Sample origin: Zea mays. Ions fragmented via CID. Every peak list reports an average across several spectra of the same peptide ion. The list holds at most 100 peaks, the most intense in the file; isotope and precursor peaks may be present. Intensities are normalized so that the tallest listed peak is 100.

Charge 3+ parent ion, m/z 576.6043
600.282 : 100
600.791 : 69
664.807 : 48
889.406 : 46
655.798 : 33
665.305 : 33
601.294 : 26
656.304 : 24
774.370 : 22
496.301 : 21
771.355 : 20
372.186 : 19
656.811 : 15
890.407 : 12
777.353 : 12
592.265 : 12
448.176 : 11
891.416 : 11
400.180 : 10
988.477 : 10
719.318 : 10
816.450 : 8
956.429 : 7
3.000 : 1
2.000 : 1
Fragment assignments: y4 = 496.301, y6 +YD = 774.370, y7 +D = 889.406, y8 +V = 988.477, y10^2+ +PN = 600.282, y11^2+ +E = 664.807, y13^2+ +NV = 771.355, b4 = 400.180, b14^2+ = 777.353, y11-18^2+ = 655.798, a4 = 372.186, y10^2+ M+1 = 600.791, y10^2+ M+2 = 601.294, y11-18^2+ M+1 = 656.304, y11-18^2+ M+2 = 656.811, y11^2+ M+1 = 665.305, y7 M+1 = 890.407, y7 M+2 = 891.416
Sequence: GENVEPNVDYDHIAR
Estimated probability: 99%
Also possible: nothing close
Modifications: none | Calculated mass: 1726.7911 Da | Matched intensity: 92% | Bond coverage: 8 of 14 | Residues the ladder does not order: G1-E2, N3-V4, P6-N7, Y10-D11, H12-A14